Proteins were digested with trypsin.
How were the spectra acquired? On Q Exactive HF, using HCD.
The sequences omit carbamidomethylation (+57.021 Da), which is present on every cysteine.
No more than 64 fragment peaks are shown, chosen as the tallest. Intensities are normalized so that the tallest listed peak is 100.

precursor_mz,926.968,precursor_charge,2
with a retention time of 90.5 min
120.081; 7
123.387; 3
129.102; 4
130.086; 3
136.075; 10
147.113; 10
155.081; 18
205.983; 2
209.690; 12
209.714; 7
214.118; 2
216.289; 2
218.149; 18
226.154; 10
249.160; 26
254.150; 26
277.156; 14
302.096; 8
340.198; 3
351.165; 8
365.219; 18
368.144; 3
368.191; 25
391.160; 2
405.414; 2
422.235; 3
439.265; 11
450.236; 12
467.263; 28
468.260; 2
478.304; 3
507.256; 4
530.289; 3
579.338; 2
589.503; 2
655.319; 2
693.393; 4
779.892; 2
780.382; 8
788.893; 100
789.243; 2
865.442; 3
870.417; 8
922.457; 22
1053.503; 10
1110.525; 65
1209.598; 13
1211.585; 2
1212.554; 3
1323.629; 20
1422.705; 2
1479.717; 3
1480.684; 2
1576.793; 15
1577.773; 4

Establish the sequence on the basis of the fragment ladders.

Since the precursor at m/z 926.968 has charge 2+, its neutral mass is 1851.921 Da.

y ladder as read from the C-terminus, with water plus a proton (19.018) as the base:
y1 147.113: +128.095 = K
y2 218.149: +71.036 = A
y3 365.219: +147.070 = F
y4 478.304: +113.085 = L/I
y6 693.393: +215.089 = a gap that may be N + T, or Q + S (this step gives no order)
y8 865.442: +172.049 = a gap that may be D + G (this step gives no order)
y9 922.457: +57.015 = G
y10 1053.503: +131.046 = M
y11 1110.525: +57.022 = G
y12 1209.598: +99.073 = V
y13 1323.629: +114.031 = N
y14 1422.705: +99.076 = V
y15 1479.717: +57.012 = G
Taking the last y ion from MH+ leaves 373.21 = residues not identified by this step

Stepping through the b ions from the N-terminus, beginning from a proton (1.007):
b2 277.156: +276.149 = a gap that may be L/I + Y (this step gives no order)
b ion 530.289: +253.133 = residues not identified by this step

Joining the ladders at b 277.156 and y 1479.717: 97.06 = P

The steps fix {276.149}PGVNVGMG{172.049}{215.089}LFAK, where a mass stands for residues that they leave open. L is written for L/I.

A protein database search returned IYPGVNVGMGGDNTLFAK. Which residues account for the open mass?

- IY: calculated 276.147, observed 276.149
- GD: calculated 172.048, observed 172.049
- NT: calculated 215.091, observed 215.089
Whole peptide: calculated 1851.919 Da, measured 1851.921.

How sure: firm
Peak annotations: 788.893 -> y16++, 1110.525 -> y11, 467.263 -> internal PGVNV, 254.150 -> internal PGV, 249.160 -> a2, 368.191 -> internal PGVN, 922.457 -> y9, 1323.629 -> y13, 155.081 -> internal PG, 365.219 -> y3, 218.149 -> y2, 1576.793 -> y16, 277.156 -> b2, 1209.598 -> y12, 136.075 -> immonium Y, 1053.503 -> y10, 147.113 -> y1, 870.417 -> y17++, 780.382 -> y16-NH3++, 120.081 -> immonium F, 129.102 -> y1-H2O, 693.393 -> y6, 530.289 -> b5, 1479.717 -> y15, 865.442 -> y8, 130.086 -> y1-NH3, 478.304 -> y4, 214.118 -> internal VN, 1422.705 -> y14, 779.892 -> y16-H2O++